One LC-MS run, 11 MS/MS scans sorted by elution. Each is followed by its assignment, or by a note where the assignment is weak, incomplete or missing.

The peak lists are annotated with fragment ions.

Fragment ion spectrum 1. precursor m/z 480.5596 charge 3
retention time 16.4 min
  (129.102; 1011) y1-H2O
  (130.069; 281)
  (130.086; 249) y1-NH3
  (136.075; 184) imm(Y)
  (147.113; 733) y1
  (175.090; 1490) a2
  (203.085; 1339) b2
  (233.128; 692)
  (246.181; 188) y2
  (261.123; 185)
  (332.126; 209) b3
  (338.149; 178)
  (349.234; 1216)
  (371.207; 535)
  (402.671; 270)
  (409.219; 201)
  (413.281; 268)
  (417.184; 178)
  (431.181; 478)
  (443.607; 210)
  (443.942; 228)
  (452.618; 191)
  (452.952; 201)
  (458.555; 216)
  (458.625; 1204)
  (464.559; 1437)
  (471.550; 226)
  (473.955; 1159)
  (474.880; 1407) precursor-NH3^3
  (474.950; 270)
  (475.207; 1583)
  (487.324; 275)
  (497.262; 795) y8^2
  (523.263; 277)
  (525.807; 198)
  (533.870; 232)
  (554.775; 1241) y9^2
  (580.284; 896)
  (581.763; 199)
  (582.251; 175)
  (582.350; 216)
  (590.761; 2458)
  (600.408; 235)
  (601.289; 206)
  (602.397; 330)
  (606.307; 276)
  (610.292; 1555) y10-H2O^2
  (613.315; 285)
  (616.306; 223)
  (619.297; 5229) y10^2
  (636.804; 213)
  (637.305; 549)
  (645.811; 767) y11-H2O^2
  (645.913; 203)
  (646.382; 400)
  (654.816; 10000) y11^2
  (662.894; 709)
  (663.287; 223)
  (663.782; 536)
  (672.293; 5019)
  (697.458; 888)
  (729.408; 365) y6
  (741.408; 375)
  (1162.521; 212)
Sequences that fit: {"MAEDTYSHKMVK": "99%"}
PTMs: none | Monoisotopic mass: 1438.6585 Da | Bond coverage: 7 of 11

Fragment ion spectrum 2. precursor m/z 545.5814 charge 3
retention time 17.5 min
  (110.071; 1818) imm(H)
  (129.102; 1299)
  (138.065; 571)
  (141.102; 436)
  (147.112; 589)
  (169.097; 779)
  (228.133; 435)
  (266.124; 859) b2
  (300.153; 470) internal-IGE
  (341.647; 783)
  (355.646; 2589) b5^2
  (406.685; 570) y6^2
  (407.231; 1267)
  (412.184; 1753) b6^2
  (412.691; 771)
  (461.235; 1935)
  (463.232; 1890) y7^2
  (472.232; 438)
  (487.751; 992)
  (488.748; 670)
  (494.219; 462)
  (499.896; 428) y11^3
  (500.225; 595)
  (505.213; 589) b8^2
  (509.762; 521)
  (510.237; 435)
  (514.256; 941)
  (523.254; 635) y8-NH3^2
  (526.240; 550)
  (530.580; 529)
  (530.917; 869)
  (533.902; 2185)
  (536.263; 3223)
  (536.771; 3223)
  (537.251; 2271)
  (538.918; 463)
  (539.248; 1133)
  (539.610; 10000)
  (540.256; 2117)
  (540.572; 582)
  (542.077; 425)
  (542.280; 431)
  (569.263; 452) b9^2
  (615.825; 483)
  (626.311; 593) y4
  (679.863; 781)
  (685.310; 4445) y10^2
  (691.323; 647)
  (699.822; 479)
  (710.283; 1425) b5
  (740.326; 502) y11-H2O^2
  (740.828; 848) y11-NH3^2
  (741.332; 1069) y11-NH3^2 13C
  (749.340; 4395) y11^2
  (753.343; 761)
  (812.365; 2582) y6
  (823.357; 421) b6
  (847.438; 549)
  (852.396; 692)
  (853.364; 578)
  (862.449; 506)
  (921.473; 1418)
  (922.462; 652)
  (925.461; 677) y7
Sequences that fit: {"HQC(cam)FHIGEKC(cam)YR": "98%"}
PTMs: carbamidomethylation on C3 and carbamidomethylation on C10 | Monoisotopic mass: 1633.7242 Da | Bond coverage: 6 of 11

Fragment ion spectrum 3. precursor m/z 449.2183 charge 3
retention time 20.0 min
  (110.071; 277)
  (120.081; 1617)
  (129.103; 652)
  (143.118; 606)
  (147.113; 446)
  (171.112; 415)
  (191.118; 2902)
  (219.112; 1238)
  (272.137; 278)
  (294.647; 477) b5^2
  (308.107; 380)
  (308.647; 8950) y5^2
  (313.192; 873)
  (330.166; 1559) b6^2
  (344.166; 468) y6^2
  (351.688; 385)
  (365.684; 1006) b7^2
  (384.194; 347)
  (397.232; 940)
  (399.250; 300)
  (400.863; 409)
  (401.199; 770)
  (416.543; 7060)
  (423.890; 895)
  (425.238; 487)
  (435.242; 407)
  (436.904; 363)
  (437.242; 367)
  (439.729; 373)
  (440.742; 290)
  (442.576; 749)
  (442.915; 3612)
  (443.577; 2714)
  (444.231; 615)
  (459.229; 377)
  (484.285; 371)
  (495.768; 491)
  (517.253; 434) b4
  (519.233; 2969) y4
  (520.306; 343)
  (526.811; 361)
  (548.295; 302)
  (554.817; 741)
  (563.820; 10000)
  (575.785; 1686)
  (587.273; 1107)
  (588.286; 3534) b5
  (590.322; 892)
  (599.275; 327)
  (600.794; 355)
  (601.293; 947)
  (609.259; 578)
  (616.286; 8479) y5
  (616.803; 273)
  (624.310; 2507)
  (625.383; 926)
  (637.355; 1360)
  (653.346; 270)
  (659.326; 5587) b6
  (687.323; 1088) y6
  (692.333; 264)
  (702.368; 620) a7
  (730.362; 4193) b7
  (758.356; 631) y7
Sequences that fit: {"RSSWAAAPPC(cam)SR": "90%"}
PTMs: carbamidomethylation on C10 | Monoisotopic mass: 1344.6357 Da | Bond coverage: 5 of 11

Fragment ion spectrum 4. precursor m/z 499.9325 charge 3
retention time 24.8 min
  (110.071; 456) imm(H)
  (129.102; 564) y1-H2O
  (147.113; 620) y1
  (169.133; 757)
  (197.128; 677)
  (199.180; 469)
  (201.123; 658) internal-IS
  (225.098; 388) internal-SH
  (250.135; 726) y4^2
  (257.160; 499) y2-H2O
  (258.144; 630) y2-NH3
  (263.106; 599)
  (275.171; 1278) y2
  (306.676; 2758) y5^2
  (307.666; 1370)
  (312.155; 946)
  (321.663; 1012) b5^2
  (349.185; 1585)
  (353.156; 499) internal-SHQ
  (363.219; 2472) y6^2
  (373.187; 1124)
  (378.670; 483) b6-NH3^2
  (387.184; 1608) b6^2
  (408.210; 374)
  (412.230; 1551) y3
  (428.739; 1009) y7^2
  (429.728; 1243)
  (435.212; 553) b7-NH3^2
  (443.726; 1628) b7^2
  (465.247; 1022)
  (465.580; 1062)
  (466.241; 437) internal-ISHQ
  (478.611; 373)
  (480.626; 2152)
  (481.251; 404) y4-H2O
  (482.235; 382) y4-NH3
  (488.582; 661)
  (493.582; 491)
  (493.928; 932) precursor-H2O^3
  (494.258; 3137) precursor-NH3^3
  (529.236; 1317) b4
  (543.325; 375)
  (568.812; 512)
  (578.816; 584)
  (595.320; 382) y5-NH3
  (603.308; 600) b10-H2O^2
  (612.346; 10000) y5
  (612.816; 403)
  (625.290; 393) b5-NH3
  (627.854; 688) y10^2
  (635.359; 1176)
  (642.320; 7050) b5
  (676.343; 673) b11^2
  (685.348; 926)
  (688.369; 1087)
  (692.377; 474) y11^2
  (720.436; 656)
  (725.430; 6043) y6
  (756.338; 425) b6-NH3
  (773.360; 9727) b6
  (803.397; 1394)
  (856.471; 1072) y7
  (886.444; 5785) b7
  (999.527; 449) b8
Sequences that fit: {"NERELMLISHQK": "99%"}
PTMs: none | Monoisotopic mass: 1496.7769 Da | Bond coverage: 10 of 11

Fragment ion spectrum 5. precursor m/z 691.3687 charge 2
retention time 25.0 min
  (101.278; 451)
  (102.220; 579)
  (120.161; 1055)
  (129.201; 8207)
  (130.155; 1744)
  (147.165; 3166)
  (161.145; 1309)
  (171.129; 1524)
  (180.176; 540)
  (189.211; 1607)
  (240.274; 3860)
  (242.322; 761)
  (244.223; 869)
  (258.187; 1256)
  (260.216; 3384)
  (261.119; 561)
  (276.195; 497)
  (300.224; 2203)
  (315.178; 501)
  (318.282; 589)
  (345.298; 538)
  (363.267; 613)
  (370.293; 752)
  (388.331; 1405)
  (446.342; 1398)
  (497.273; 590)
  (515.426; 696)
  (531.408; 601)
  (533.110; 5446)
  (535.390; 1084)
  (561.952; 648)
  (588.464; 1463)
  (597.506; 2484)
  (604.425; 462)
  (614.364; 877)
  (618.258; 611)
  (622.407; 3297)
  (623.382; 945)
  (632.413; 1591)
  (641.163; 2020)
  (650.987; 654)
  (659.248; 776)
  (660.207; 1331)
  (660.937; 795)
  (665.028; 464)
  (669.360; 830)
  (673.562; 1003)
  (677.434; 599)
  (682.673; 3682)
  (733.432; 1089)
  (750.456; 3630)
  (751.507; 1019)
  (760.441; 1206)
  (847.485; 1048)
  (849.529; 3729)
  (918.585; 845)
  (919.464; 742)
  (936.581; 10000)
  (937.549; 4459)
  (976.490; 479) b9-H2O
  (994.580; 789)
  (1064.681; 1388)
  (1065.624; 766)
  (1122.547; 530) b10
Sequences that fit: {"TSEKSVQSFQLK": "60%"}

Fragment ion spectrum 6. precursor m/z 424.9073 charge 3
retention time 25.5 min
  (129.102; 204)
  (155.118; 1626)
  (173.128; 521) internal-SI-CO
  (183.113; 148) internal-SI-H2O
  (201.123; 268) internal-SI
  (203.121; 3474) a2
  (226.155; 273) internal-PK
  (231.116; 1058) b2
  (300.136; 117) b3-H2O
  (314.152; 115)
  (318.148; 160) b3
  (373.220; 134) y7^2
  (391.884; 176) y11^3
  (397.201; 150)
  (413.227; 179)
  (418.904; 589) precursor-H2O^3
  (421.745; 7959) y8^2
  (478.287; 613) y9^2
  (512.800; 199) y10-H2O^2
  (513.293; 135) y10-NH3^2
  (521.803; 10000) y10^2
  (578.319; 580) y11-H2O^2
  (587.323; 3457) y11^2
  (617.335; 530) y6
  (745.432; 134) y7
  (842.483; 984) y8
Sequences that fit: {"VMSIPKGNSALR": "99%"}
PTMs: none | Monoisotopic mass: 1271.7020 Da | Bond coverage: 6 of 11

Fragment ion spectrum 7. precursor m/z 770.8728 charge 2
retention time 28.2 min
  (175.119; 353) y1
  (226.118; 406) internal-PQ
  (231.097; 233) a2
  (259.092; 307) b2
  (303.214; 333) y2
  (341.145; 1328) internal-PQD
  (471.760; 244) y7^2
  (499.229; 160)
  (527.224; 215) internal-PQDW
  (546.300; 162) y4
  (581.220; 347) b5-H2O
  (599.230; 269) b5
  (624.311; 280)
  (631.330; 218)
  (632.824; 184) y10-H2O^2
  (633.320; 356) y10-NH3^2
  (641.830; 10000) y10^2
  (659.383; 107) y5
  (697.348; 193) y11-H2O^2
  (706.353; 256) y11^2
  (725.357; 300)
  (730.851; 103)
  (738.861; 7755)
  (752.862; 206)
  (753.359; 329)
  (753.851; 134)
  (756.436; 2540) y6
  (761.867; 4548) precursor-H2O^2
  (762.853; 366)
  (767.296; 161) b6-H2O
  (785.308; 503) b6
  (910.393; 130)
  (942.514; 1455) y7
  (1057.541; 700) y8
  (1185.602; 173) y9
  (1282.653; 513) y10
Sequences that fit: {"EEPQDWPLNEKR": "99%"}
PTMs: none | Monoisotopic mass: 1539.7318 Da | Bond coverage: 10 of 11

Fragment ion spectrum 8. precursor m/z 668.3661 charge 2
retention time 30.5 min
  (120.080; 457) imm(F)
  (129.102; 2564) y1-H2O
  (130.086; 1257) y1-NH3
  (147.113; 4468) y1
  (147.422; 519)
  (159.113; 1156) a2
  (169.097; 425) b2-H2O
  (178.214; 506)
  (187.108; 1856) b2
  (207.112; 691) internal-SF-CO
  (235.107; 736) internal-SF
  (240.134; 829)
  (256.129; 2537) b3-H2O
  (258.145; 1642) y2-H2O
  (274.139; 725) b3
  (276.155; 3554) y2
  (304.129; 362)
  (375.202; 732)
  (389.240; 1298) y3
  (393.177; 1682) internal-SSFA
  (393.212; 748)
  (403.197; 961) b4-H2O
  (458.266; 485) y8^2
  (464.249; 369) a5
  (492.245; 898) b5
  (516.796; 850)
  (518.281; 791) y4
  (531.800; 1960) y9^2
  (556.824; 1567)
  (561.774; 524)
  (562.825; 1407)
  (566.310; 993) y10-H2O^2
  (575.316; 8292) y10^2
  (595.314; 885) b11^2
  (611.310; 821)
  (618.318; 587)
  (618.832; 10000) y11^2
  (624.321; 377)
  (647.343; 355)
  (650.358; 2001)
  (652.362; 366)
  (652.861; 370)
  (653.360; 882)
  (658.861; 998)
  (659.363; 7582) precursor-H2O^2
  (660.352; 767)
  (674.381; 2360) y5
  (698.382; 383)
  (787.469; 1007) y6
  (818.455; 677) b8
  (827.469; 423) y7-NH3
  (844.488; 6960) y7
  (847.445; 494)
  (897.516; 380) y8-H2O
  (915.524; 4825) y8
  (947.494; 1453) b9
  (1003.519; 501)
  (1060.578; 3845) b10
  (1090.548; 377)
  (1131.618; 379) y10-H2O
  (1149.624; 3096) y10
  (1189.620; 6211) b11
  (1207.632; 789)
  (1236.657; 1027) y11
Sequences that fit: {"VSSFAGIREIEK": "99%"}
PTMs: none | Monoisotopic mass: 1334.7194 Da | Bond coverage: 11 of 11

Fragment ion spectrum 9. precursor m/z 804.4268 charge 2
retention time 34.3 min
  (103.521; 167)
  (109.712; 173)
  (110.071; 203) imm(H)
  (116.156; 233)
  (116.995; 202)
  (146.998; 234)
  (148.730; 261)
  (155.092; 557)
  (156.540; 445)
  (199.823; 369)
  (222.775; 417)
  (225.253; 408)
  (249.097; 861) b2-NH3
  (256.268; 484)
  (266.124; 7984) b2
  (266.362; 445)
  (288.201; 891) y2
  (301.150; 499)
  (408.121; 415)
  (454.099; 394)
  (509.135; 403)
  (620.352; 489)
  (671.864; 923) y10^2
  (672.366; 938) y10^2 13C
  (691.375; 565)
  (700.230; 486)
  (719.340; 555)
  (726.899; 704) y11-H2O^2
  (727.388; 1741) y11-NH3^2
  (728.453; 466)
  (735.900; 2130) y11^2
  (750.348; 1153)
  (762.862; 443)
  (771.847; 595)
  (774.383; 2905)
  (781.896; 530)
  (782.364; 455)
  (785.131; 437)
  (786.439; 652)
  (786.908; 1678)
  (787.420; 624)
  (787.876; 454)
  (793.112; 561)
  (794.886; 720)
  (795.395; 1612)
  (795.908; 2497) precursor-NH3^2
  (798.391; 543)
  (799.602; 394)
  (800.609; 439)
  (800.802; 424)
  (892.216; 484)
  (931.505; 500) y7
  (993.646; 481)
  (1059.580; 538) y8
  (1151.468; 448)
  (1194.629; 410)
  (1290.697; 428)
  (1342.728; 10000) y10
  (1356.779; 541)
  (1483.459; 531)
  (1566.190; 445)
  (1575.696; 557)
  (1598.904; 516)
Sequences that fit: {"HQPWKQLC(cam)LELR": "90%"}
PTMs: carbamidomethylation on C8 | Monoisotopic mass: 1606.8402 Da | Bond coverage: 5 of 11

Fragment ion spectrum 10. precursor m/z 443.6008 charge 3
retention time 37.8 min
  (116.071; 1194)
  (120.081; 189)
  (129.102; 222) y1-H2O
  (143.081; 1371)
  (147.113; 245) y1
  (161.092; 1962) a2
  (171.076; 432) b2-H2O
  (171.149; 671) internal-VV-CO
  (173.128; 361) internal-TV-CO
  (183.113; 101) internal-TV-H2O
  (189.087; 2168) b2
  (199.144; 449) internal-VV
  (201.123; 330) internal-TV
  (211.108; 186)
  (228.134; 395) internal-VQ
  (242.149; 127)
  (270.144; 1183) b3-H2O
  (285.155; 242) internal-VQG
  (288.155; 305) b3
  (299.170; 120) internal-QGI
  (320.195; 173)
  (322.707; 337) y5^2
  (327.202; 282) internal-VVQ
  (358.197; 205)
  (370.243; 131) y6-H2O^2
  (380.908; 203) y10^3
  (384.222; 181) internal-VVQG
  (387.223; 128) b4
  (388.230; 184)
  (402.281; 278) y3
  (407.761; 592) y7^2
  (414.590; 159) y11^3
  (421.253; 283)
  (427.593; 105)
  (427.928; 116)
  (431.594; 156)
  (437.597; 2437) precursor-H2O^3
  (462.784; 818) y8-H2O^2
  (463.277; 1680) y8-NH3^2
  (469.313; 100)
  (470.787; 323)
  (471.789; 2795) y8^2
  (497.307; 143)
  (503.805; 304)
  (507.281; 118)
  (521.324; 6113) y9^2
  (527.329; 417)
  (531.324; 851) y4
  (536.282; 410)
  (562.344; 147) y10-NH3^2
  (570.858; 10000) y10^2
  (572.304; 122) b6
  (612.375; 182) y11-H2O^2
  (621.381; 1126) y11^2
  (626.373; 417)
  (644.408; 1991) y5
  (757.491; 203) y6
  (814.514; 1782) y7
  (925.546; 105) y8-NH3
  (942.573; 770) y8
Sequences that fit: {"STVVQGIIERVK": "99%"}
PTMs: none | Monoisotopic mass: 1327.7823 Da | Bond coverage: 10 of 11

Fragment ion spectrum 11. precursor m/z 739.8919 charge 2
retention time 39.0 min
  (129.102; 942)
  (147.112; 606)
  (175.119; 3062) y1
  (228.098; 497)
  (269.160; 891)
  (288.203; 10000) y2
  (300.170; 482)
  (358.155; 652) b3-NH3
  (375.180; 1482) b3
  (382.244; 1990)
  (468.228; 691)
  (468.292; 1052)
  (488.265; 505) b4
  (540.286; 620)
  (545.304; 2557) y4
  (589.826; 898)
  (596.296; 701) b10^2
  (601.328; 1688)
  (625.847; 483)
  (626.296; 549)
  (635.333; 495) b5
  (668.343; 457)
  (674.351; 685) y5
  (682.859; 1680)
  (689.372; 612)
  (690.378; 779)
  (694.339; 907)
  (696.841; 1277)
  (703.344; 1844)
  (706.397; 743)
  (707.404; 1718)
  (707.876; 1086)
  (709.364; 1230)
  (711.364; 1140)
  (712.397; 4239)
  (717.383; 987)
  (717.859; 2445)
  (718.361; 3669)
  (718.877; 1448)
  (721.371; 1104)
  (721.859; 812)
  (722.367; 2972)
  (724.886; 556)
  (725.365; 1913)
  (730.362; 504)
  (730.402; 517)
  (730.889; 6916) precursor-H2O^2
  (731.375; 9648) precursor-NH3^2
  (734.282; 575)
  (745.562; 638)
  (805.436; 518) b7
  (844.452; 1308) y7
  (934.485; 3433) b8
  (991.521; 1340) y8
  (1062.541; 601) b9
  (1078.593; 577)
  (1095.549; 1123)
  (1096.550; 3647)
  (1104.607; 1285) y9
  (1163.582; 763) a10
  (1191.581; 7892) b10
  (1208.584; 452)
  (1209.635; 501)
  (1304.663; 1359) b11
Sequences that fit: {"MSRLFGLEQEIR": "99%"}
PTMs: none | Monoisotopic mass: 1477.7711 Da | Bond coverage: 8 of 11

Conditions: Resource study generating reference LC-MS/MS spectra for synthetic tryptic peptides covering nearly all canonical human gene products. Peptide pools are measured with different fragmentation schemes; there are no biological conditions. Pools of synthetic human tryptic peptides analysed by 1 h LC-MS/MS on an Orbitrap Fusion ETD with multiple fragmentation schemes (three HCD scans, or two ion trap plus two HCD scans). Conditions of this sample: run type: standard. Which fragmentation method? HCD. Origin: chemical peptide synthesis.